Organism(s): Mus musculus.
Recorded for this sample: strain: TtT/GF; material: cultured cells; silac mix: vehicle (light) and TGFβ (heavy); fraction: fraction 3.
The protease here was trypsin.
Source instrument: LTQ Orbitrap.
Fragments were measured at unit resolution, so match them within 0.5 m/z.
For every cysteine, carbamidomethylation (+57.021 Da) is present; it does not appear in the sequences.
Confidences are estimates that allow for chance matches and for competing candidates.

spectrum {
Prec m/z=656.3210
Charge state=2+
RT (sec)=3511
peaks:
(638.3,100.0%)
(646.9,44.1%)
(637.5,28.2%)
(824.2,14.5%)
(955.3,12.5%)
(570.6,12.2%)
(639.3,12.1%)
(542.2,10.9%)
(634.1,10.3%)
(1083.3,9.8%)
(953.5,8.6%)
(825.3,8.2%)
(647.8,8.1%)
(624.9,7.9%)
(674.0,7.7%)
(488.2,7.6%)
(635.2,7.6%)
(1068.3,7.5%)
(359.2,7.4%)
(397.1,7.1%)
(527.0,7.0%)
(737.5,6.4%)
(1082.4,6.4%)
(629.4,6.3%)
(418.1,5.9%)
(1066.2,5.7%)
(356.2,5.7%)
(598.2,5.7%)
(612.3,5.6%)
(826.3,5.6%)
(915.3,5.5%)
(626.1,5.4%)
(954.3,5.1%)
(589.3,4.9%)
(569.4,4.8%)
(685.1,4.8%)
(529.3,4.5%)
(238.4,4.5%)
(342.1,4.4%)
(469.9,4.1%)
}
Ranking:
1. WGDESVPGSPFK(+6) (confidence 0.99)
Precursor error: +2.7 ppm; Intensity explained: 51%; Bond coverage: 5 of 11; Protein: Filamin-C (Flnc, Q8VHX6); Residues: 2711-2722; Species: Mus musculus
Ion assignments: 359.2 -> b3, 397.1 -> y3, 488.2 -> b4, 638.3 -> y6, 639.3 -> y6 13C, 646.9 -> parent-H2O++, 737.5 -> y7, 824.2 -> y8, 825.3 -> y8 13C, 915.3 -> b9, 953.5 -> y9, 954.3 -> y9 13C